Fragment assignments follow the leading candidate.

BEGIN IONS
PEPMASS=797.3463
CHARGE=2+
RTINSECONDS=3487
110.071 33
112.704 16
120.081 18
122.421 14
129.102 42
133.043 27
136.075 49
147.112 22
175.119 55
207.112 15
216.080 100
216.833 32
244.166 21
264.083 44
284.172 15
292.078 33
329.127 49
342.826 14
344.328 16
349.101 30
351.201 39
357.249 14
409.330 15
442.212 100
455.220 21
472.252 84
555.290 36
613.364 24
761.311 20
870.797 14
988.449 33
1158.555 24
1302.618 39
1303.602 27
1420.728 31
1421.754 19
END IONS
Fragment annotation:
- 147.112: y1
- 472.252: y4
- 988.449: y8
- 1158.555: y10
- 1302.618: y12
- 292.078: b2
- 349.101: b3
- 129.102: y1-H2O
- 455.220: y4-NH3
- 133.043: a1
- 264.083: a2
Rank 1: C(+57.02)MGSGLNLC(+57.02)EPNNK (very strong)
Calculated mass: 1592.6745 Da
Error: +2.2 ppm
Backbone bonds with an ion: 6 of 13
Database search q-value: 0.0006
Protein: Serotransferrin (TF, P02787)
Organism: Homo sapiens
Observed mass: 1592.678 Da
Order not shown by the fragments: C1-M2, G5-L6, N7-E10, P11-N13

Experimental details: Taxonomy: Homo sapiens. Protein digestion was performed with trypsin. Measurements were performed with Q Exactive HF as the instrument.